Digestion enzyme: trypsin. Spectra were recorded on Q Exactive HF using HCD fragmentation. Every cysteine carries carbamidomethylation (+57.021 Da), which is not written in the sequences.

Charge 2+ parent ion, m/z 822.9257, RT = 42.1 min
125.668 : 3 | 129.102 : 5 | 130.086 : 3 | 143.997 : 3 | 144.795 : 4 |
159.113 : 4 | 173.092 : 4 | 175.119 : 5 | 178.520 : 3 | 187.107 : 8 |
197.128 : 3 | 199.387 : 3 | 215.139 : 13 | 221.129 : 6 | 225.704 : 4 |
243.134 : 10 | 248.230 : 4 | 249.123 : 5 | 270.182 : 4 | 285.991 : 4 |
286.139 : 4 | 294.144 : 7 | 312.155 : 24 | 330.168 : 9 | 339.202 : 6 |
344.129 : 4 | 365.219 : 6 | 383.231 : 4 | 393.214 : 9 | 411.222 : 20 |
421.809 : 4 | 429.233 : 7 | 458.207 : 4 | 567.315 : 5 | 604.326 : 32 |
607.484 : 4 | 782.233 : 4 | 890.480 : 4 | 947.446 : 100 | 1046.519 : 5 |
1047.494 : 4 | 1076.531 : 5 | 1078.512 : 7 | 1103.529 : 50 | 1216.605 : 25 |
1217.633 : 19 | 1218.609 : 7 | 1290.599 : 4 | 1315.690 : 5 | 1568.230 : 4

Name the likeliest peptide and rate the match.
EISVIGVPMDLGQMR
Conf.: 99%

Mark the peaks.
175.119 y1, 604.326 y5, 947.446 y8, 1046.519 y9, 1103.529 y10, 1216.605 y11, 1315.690 y12, 243.134 b2, 330.168 b3, 429.233 b4, 312.155 b3-18, 411.222 b4-18, 215.139 a2, 159.113 internal SV-28, 187.107 internal SV, 197.128 internal VP, 270.182 internal VIG, 286.139 internal DLG, 344.129 internal PMD